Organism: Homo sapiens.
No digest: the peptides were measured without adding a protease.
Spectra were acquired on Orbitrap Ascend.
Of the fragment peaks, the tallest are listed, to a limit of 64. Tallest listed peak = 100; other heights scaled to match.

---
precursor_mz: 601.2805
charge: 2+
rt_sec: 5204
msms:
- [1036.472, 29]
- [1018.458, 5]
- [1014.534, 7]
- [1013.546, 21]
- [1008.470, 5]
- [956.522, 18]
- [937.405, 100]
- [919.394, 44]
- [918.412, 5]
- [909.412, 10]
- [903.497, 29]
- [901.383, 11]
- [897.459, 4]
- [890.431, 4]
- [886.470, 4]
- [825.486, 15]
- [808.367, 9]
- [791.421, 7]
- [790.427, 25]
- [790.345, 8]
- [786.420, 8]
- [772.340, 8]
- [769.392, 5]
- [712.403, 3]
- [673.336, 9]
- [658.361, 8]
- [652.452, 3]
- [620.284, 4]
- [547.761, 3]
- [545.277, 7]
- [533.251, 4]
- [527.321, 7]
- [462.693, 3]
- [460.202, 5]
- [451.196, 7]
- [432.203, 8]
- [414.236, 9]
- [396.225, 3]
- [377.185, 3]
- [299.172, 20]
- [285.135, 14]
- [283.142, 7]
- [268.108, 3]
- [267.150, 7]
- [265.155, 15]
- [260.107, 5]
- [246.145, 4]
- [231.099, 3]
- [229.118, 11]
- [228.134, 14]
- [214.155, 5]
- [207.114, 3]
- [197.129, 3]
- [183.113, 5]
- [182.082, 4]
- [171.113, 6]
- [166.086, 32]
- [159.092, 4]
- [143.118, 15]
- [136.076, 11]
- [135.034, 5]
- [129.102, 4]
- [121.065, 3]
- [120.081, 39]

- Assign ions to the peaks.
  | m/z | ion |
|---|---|
| 166.086 | y1 +F |
| 265.155 | y2 +V |
| 285.135 | b2 +FH |
| 432.203 | b3 +F |
| 533.251 | b4 +T |
| 620.284 | b5 +S |
| 808.367 | b7 +ST |
| 937.405 | b8 +E |
| 1036.472 | b9 +V |
| 790.345 | b7-H2O |
| 919.394 | b8-H2O |
| 460.202 | b8-H2O++ |
| 1018.458 | b9-H2O |
| 909.412 | a8 |
| 229.118 | int. EV |
| 231.099 | int. TE |
| 120.081 | Imm-F |

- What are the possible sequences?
  FHFTSSTEVF
Conf.: very strong, 99%
Other candidates: -
Likely interfering peptide: GLQIGDKIMQV (2+, m/z 601.33): b2 171.113, y2 246.145, b3 299.172, y3 377.185, b7 712.403, b8 825.486, y8 903.497, b9 956.522